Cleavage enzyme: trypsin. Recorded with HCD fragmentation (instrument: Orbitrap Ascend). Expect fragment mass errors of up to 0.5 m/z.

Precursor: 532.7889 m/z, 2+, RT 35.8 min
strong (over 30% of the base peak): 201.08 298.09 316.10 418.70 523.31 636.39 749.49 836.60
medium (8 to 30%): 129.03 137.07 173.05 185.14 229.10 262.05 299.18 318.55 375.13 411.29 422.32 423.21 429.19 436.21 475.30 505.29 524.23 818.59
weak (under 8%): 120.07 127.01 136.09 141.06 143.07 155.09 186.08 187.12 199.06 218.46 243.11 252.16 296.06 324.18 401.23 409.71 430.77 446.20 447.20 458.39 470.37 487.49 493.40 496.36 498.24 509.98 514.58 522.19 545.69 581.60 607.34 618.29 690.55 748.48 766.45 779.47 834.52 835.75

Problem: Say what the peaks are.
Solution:
185.14 → y1+
299.18 → y3+
436.21 → y4+
523.31 → y5+
262.05 → y5++
636.39 → y6+
749.49 → y7+
836.60 → y8+
418.70 → y8++
475.30 → y9++
229.10 → b2+
316.10 → b3+
429.19 → b4+
766.45 → b7+
505.29 → y5-H2O+
618.29 → y6-H2O+
298.09 → b3-H2O+
411.29 → b4-H2O+
748.48 → b7-H2O+
201.08 → a2+
401.23 → a4+
524.23 → y5+ iso1

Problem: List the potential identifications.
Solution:
  DLSLLSHGGR[Label:13C(6)15N(4)], confident, 99%

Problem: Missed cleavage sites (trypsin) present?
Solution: It has none.

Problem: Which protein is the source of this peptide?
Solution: Quinone oxidoreductase (CRYZ, Q08257), residues 233 to 242.

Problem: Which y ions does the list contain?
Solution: y1, y3, y4, y5, y6, y7, y8 and y9.

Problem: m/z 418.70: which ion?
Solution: m/z 418.70 = y8++; the last 8 residues (SLLSHGGR), charge 2+.